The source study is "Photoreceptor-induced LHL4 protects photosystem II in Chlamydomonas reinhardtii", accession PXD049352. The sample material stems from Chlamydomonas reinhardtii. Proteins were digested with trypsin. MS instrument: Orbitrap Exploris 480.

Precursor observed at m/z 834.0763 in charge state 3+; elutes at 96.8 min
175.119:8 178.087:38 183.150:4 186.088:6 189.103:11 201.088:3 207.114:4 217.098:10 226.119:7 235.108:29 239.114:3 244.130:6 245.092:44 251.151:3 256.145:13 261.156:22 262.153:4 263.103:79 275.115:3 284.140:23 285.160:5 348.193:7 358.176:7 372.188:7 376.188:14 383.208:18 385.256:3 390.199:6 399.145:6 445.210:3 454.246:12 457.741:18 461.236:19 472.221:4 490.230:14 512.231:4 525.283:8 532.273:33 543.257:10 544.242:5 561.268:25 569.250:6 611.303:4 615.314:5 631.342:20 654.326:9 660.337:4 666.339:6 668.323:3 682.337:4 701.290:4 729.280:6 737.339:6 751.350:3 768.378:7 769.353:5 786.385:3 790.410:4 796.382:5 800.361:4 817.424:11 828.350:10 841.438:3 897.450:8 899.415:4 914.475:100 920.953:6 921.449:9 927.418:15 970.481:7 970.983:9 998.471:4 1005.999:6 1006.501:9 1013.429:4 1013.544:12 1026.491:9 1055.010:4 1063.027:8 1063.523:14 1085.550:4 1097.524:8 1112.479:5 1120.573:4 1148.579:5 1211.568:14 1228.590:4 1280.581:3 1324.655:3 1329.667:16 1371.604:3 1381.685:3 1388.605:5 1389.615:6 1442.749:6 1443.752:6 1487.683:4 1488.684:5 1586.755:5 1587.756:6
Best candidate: [Acetyl]-YGLNAVC[Carbamidomethyl]THLGC[Carbamidomethyl]VVPWVAAENK
Estimated confidence: 75%
Competing matches: something unlisted, probability 25%
Neutral mass: 2499.207 Da
Ions assigned: a1 at 178.087 | int. NA at 186.088 | int. AE at 201.088 | a2 at 235.108 | int. TH at 239.114 | y2-NH3 at 244.130 | b2-H2O at 245.092 | int. HL at 251.151 | int. PW-CO at 256.145 | y2 at 261.156 | b2 at 263.103 | int. PW at 284.140 | a3 at 348.193 | b3-H2O at 358.176 | y3-H2O at 372.188 | b3 at 376.188 | int. VPW at 383.208 | y3 at 390.199 | int. C[Carbamidomethyl]TH at 399.145 | int. PWVA at 454.246 | y8²⁺ at 457.741 | y4 at 461.236 | b4-H2O at 472.221 | b4 at 490.230 | int. C[Carbamidomethyl]THL at 512.231 | int. PWVAA at 525.283 | y5 at 532.273 | b5-H2O at 543.257 | b5-NH3 at 544.242 | b5 at 561.268 | y6 at 631.342 | int. PWVAAE at 654.326 | b6 at 660.337 | y14²⁺ at 790.410 | y7 at 817.424 | y8-NH3 at 897.450 | y8 at 914.475 | y16²⁺ at 920.953 | y16²⁺ iso1 at 921.449 | y17²⁺ at 970.481 | y17²⁺ iso1 at 970.983 | y18²⁺ at 1005.999 | y18²⁺ iso1 at 1006.501 | y9 at 1013.544 | y19²⁺ at 1063.027 | y19²⁺ iso1 at 1063.523 | b11 at 1228.590 | y12 at 1329.667 | b12 at 1388.605 | b12 iso1 at 1389.615 | y13 at 1442.749 | y13 iso1 at 1443.752 | b13 at 1487.683 | b13 iso1 at 1488.684 | b14 at 1586.755 | b14 iso1 at 1587.756